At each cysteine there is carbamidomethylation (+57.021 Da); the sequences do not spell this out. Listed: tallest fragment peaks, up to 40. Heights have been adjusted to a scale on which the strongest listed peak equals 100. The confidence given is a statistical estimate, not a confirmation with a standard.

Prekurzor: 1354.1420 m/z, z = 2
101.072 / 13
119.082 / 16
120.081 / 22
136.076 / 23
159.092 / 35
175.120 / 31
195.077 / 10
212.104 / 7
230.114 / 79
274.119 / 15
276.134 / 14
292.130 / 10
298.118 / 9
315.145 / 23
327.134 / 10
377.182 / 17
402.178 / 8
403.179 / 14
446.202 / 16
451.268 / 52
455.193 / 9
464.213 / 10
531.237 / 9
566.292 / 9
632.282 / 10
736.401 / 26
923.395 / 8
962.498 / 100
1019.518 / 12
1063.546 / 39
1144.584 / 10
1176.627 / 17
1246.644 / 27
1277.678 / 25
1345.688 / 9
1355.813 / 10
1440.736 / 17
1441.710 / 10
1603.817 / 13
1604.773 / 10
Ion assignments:
- 101.072: Imm-Q
- 120.081: Imm-F
- 136.076: Imm-Y
- 159.092: Imm-W
- 175.120: y1
- 212.104: b2-H2O
- 230.114: b2
- 274.119: internal-SW
- 276.134: internal-QF
- 292.130: internal-QY
- 315.145: internal-WQ
- 327.134: internal-YY
- 377.182: b3
- 402.178: internal-SWQ
- 446.202: b4-H2O
- 451.268: y3
- 455.193: internal-QYY
- 464.213: b4
- 566.292: y4
- 632.282: b5-H2O
- 736.401: y6
- 923.395: b7-H2O
- 962.498: y8
- 1063.546: y9
- 1176.627: y10
- 1277.678: y11
- 1440.736: y12
- 1603.817: y13
Peptide candidates:
1. TQFSWQYYYYTLTPEGLDYLR	0.99
Modified residues: none | Mass error: +1.9 ppm | Protein: Plectin/eS10 N-terminal domain-containing protein (NCU06743, F5HE85) | Position in protein: 55-75 | Protein's organism: Neurospora crassa | Precursor neutral mass: 2706.269 Da | Stretches of unproven order: T1-Q2, W5-Y8, P14-E15, G16-L17, Y19-L20

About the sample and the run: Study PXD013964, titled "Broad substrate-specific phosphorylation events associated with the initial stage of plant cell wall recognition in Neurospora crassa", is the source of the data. Species: Neurospora crassa. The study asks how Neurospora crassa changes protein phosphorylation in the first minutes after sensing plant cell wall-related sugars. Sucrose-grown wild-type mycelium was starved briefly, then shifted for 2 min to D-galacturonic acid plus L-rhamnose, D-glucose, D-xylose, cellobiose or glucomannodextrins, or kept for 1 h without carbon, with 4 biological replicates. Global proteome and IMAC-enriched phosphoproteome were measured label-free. The proteins had been digested by trypsin. Acquisition was done on Q Exactive.